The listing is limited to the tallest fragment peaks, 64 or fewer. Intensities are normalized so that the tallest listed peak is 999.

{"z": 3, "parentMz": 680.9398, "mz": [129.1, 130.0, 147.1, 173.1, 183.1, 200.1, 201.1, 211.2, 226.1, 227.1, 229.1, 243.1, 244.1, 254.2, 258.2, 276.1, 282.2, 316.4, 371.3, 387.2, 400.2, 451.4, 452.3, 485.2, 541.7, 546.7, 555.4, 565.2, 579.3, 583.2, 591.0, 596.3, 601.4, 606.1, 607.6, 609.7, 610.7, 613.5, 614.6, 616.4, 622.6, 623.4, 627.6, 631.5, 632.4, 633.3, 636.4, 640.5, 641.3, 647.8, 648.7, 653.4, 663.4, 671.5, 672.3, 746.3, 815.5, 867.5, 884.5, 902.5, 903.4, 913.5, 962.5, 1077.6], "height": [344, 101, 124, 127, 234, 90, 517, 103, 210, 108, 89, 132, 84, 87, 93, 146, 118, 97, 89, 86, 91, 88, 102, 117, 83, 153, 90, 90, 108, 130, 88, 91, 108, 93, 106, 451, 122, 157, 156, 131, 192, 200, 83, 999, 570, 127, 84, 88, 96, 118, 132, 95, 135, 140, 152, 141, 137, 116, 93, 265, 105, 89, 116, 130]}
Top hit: EVAENQQNQSS(+79.97)DPEEEK
ID confidence: medium
Other contenders: EVAENQQNQS(+79.97)SDPEEEK, very low
Source protein: Band 4.1-like protein 2 (EPB41L2, O43491) | Residues: 29-45 | Species: Homo sapiens | Precursor neutral mass: 2039.798 Da
Ion assignments (top candidate):
129.1: y1-H2O
147.1: y1
201.1: a2
211.2: b2-H2O
229.1: b2
276.1: y2
282.2: b3-H2O
316.4: y5²⁺
387.2: y3-H2O
565.2: y9²⁺ or b10²⁺
631.5: y5
653.4: b6-H2O
671.5: b6
746.3: y6
815.5: y7-H3PO4
902.5: y8-H3PO4
903.4: y8-H3PO4 M+1
913.5: y7 or b8

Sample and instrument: The sample originates from Homo sapiens. Experimental condition: material: fresh frozen brain tissue; clinical group: normal brain. Measurements were performed with Orbitrap Fusion Lumos as the instrument. Fragment masses are of low resolution, good to about 0.5 m/z.